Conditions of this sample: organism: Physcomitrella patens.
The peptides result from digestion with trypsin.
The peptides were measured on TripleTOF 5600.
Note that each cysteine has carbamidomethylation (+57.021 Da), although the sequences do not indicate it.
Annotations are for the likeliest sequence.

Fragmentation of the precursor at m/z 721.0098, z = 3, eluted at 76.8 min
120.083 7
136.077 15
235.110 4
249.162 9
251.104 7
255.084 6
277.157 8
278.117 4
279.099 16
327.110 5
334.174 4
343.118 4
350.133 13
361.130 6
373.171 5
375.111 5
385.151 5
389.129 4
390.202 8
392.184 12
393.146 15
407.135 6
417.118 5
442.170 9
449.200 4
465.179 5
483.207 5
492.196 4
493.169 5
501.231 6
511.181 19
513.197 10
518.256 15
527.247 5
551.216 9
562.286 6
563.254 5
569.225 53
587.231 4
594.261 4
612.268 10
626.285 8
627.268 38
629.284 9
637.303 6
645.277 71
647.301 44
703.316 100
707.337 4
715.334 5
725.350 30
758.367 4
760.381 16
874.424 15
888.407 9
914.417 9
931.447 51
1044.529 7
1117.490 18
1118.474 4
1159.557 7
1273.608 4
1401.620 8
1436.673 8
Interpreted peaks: y3 +NEK at 390.202, y4 +Q at 518.256, y5 +E at 647.301, y6 +I at 760.381, y7 +N at 874.424, y8 +G at 931.447, y9 +L at 1044.529, y10 +D at 1159.557, y11 +N at 1273.608, y11²⁺ at 637.303, y12 +Y at 1436.673, b2 +IY at 277.157, b3 +D at 392.184, b5 +YA at 626.285, b6 +V at 725.350, b7 +Y at 888.407, b9 +ND at 1117.490, b12 +LGN at 1401.620, y3-NH3 at 373.171, y4-NH3 at 501.231, y5-H2O at 629.284, y8-NH3 at 914.417, b6-H2O at 707.337, a2 at 249.162, p-NH3³⁺ at 715.334, int YD-CO at 251.104, int YD at 279.099, int YAV at 334.174, int DYA at 350.133, int DYAV at 449.200, int YDYA at 513.197, imm. Y at 136.077
Hits:
- IYDYAVYNDLGNIEQNEK | 0.99
Modifications: none
Intensity explained: 47%
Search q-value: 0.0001
Observed mass: 2160.008 Da
Residues whose order the peaks leave open: I1-Y2, Y4-A5, N16-K18